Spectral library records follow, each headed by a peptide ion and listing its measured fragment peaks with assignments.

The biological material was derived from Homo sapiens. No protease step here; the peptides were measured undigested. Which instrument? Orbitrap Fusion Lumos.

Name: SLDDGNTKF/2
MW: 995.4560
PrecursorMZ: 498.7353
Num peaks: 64
102.0555 1
110.0717 2
117.0660 2
120.0813 4 Imm-F
129.1028 25
137.0794 4
145.0612 2
166.0871 3 y1
173.0930 2
173.1293 85 a2
178.1507 6
182.0820 2
201.0877 1
201.1242 20 b2
203.0671 1 int. DD-28
217.0829 1
229.1192 1 int. LD
230.1510 4 int. TK
231.0621 1 int. DD
231.1344 2
242.0780 2
243.1555 2
271.1448 8
294.1825 6 y2
316.1516 3 b3
319.1414 6
358.2240 5
376.2352 2
378.1694 3
388.1486 1 int. DGNT
395.2307 3 y3
402.1271 2 int. DDGN
420.2224 2
432.2253 1
451.7939 1
456.2011 3
485.1645 3
502.3196 3
503.1753 9
523.3109 1
533.2745 2
566.2957 12 y5
596.2336 3
613.2597 2
614.2437 3
618.3487 2
631.2713 2
634.3220 3
638.7550 1
649.2820 1
661.3968 2
674.3687 4
675.3702 9
681.3234 16 y6
737.3325 5
778.3393 5 y7-18
779.3259 2 y7-17
795.4297 2
796.3506 100 y7
838.4350 4
839.4369 14
852.3597 6
881.4906 2
909.4356 6 y8
Match probability: 0.99